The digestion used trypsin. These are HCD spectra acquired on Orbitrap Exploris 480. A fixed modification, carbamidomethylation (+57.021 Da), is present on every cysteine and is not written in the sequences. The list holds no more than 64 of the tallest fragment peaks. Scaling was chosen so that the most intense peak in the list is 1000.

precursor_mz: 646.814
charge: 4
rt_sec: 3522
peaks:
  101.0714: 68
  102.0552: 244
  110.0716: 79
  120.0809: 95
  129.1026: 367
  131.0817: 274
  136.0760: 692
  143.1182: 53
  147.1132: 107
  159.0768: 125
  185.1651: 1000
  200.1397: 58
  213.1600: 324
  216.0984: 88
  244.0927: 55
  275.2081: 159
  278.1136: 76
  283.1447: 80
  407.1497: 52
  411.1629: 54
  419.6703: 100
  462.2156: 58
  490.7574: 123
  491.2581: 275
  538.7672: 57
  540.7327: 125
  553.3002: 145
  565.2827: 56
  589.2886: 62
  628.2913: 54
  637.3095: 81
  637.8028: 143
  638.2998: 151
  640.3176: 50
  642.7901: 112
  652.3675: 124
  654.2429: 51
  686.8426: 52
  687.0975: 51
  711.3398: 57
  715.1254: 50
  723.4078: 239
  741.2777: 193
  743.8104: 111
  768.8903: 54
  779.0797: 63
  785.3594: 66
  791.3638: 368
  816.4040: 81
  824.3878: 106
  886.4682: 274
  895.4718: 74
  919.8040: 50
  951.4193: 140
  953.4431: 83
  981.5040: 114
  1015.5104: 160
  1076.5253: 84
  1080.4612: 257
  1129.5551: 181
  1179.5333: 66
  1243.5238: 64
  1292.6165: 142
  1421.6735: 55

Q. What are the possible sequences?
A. LVASDHQDSPLEYNEYAVYDKK
Match probability: 0.99
Next best: nothing close

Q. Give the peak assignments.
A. 101.0714 -> Imm-Q | 102.0552 -> Imm-E | 110.0716 -> Imm-H | 129.1026 -> y1-H2O | 131.0817 -> internal-AS-CO | 136.0760 -> Imm-Y | 147.1132 -> y1 | 159.0768 -> internal-AS | 185.1651 -> a2 | 213.1600 -> b2 | 216.0984 -> internal-QD-CO | 244.0927 -> internal-QD | 275.2081 -> y2 | 278.1136 -> internal-YN | 411.1629 -> internal-ASDH | 553.3002 -> y4 | 565.2827 -> y9 2+ | 637.8028 -> b12-H2O 2+ | 638.2998 -> b12-NH3 2+ | 652.3675 -> y5 | 711.3398 -> y11 2+ | 723.4078 -> y6 | 785.3594 -> b14 2+ | 791.3638 -> y20 3+ | 816.4040 -> y13 2+ | 824.3878 -> y21 3+ | 886.4682 -> y7 | 953.4431 -> b9 | 1015.5104 -> y8 | 1129.5551 -> y9 | 1292.6165 -> b12 | 1421.6735 -> y11